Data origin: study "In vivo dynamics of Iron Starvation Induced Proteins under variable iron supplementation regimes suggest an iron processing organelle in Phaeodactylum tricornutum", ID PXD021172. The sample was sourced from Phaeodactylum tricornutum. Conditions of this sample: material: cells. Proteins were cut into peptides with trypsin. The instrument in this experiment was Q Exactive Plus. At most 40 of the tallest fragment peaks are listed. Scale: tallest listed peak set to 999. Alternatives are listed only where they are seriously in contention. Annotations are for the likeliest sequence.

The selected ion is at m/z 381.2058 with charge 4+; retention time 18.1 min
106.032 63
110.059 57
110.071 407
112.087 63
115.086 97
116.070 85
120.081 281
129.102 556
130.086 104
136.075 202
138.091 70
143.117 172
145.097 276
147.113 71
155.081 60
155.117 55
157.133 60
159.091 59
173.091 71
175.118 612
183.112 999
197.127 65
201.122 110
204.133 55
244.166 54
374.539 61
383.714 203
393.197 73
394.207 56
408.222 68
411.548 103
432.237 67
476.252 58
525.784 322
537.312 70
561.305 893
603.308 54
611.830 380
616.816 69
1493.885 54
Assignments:
| m/z | ion |
|---|---|
| 175.118 | y1 +R |
| 537.312 | y4 +SFK |
| 476.252 | y7^2 +REE |
| 525.784 | y8^2 +V |
| 561.305 | y9^2 +A |
| 374.539 | y9^3 |
| 611.830 | y10^2 +T |
| 408.222 | y10^3 |
| 201.122 | a2 |
| 145.097 | int(AT-CO) |
| 155.081 | int(AT-H2O) |
| 173.091 | int(AT) |
| 112.087 | Imm-R-NH3 |
| 120.081 | Imm-F |
Putative peptide: EVATAVREESFKR - confident
Modifications: none
Monoisotopic mass: 1520.7947 Da
Error: -0.4 ppm
Backbone bonds with an ion: 6 of 12
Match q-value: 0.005
Species: Phaeodactylum tricornutum
Neutral mass: 1520.794 Da
Residues the ladder does not order: E1-A3, R7-E9, S10-K12